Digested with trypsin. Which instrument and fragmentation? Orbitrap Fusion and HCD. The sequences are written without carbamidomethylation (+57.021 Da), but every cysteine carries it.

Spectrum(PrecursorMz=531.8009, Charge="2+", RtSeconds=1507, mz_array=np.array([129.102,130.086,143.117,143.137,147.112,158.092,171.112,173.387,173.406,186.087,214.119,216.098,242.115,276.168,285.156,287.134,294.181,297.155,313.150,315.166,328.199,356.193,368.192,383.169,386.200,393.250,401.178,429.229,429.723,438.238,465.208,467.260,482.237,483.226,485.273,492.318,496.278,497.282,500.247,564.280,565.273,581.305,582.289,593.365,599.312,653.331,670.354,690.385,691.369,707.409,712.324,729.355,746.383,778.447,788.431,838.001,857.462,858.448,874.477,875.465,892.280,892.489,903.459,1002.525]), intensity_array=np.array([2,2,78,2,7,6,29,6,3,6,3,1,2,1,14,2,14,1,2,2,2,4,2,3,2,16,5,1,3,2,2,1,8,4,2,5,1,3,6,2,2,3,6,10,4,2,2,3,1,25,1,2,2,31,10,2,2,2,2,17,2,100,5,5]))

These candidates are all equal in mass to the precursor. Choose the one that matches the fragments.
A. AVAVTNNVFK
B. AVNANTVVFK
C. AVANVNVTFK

(B)
For the b and y ions, the match counts are 7 for A, 13 for B and 7 for C.

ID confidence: confident, 99%
Matched peaks: 129.102 = y1-H2O, 130.086 = y1-NH3, 143.117 = a2, 147.112 = y1, 158.092 = NA-CO internal, 171.112 = b2, 186.087 = NA internal, 214.119 = VN internal, 216.098 = NT internal, 276.168 = y2-H2O, 285.156 = b3, 287.134 = ANT internal, 294.181 = y2, 297.155 = NTV-H2O internal, 315.166 = NTV internal, 328.199 = a4, 356.193 = b4, 393.250 = y3, 401.178 = NANT internal, 438.238 = y8-NH3²⁺, 492.318 = y4, 496.278 = y9²⁺, 593.365 = y5, 653.331 = b7-NH3, 670.354 = b7, 690.385 = y6-NH3, 707.409 = y6, 778.447 = y7, 874.477 = y8-H2O, 875.465 = y8-NH3, 892.489 = y8